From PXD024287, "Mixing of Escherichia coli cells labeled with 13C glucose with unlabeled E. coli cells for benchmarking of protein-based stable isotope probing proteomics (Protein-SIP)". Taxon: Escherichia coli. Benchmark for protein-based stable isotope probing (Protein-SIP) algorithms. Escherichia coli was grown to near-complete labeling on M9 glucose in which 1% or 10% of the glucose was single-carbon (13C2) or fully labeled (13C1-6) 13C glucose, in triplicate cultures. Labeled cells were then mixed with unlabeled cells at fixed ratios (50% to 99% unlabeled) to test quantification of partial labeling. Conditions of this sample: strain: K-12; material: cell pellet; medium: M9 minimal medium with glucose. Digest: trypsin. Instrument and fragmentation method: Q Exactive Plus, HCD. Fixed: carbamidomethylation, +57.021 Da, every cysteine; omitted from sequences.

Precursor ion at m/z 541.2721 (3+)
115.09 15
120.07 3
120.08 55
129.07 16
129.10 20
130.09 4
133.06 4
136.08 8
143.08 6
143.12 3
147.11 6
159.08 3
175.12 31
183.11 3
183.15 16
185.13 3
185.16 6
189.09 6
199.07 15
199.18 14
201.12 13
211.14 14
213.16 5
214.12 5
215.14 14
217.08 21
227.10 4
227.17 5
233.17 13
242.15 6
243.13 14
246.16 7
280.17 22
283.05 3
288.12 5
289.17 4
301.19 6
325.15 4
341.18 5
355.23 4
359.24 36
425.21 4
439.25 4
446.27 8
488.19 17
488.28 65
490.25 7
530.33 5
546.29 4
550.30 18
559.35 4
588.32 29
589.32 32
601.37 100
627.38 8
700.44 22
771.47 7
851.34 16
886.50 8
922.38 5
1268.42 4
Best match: AACNAFTDAVLEIAR
Confidence in the match: 99%
Modifications: only the fixed ones
Chemical formula: C69H112N20O23S
Theoretical neutral mass: 1620.7930 Da
Backbone bonds with an ion: 10 of 14
Protein match: Bacterial microcompartment shell protein EutL (eutL, P76541)
Fragment matches:
115.09 15 a2
120.07 3 unknown
120.08 55 imm(F)
129.07 16 unknown
129.10 20 unknown
130.09 4 unknown
133.06 4 unknown
136.08 8 unknown
143.08 6 b2
143.12 3 unknown
147.11 6 unknown
159.08 3 unknown
175.12 31 y1
183.11 3 unknown
183.15 16 unknown
185.13 3 IA internal
185.16 6 VL-CO internal
189.09 6 TD-CO internal
199.07 15 TD-H2O internal
199.18 14 unknown
201.12 13 unknown
211.14 14 unknown
213.16 5 VL internal
214.12 5 unknown
215.14 14 LE-CO internal
217.08 21 TD internal
227.10 4 unknown
227.17 5 unknown
233.17 13 unknown
242.15 6 unknown
243.13 14 LE internal
246.16 7 y2
280.17 22 unknown
283.05 3 unknown
288.12 5 TDA internal
289.17 4 unknown
301.19 6 y5(2+)
325.15 4 unknown
341.18 5 unknown
355.23 4 unknown
359.24 36 y3
425.21 4 unknown
439.25 4 unknown
446.27 8 unknown
488.19 17 b5
488.28 65 y4
490.25 7 unknown
530.33 5 unknown
546.29 4 unknown
550.30 18 unknown
559.35 4 unknown
588.32 29 unknown
589.32 32 unknown
601.37 100 y5
627.38 8 unknown
700.44 22 y6
771.47 7 y7
851.34 16 b8
886.50 8 y8
922.38 5 b9
1268.42 4 unknown